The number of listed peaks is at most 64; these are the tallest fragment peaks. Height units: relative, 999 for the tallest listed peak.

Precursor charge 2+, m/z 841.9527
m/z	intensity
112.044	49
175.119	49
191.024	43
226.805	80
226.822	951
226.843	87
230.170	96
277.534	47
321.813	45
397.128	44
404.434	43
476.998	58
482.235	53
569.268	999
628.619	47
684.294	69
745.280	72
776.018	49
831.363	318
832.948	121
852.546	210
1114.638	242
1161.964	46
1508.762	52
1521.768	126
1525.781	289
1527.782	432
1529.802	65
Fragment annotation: 175.119 y1 | 482.235 y4 | 569.268 y5 | 684.294 y6 | 831.363 y7 | 832.948 parent-H2O++ | 852.546 b2 | 1114.638 b4
Top hit: [+304.2071]-K[+304.2071]DFN[+0.9840]SYGSR (99%)
Modifications: a TMTpro tag on the N-terminus, a TMTpro tag on K1 and deamidation on N4; Calculated mass: 1681.8921 Da; Explained intensity: 43%; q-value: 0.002; Species: Bdellovibrio bacteriovorus

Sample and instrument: Cleavage enzyme: trypsin. MS used: Orbitrap Fusion Lumos.